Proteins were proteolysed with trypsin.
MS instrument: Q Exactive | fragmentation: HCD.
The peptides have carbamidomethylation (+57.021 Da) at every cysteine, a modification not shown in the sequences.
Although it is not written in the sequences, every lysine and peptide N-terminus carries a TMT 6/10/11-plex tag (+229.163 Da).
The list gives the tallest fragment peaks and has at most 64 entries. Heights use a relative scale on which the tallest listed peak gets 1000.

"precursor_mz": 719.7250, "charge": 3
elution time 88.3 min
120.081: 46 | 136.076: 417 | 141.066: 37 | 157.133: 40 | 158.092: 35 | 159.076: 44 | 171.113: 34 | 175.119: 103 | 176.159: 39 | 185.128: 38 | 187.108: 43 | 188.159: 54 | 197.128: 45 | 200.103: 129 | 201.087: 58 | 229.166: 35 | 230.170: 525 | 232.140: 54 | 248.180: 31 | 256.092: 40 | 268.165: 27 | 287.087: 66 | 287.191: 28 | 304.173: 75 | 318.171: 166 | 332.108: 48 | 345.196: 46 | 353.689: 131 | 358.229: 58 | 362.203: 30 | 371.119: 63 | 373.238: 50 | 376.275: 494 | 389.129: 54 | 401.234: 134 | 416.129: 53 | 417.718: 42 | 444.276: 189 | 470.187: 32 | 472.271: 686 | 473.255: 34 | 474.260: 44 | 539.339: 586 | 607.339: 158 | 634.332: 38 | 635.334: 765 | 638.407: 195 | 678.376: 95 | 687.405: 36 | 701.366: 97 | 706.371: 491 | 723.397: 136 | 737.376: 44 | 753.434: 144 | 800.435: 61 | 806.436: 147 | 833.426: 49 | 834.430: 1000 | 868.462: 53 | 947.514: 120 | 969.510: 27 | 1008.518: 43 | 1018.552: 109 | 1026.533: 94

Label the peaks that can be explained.
y1 +K at 376.275, y2 +Y at 539.339, y3 +V at 638.407, y4 +D at 753.434, y5 +D at 868.462, y6 +T at 969.510, y7 +G at 1026.533, b1 +G at 287.191, b2 +N at 401.234, b3 +A at 472.271, b4 +Y at 635.334, b5 +A at 706.371, b6 +Q at 834.430, b7 +I at 947.514, b8 +A at 1018.552, y7-H2O at 1008.518, a2 at 373.238, a3 at 444.276, a4 at 607.339, a5 at 678.376, a6 at 806.436, internal GT-H2O at 141.066, internal IA-CO at 157.133, internal GT at 159.076, internal IG at 171.113, internal IA at 185.128, internal AQ at 200.103, internal TDD at 332.108, internal GTDD at 389.129, Y immonium at 136.076, intact tag at 230.170

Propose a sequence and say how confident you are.
GNAYAQIAIGTDDVYK, probability 99%

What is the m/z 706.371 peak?
The annotation at m/z 706.371 is b5, which stands for the first 5 residues (GNAYA), charge 1+.

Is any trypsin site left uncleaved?
None.

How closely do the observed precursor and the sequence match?
The mass error is +0.6 ppm, as the calculated m/z is 719.7246.

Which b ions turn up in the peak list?
b1, b2, b3, b4, b5, b6, b7 and b8.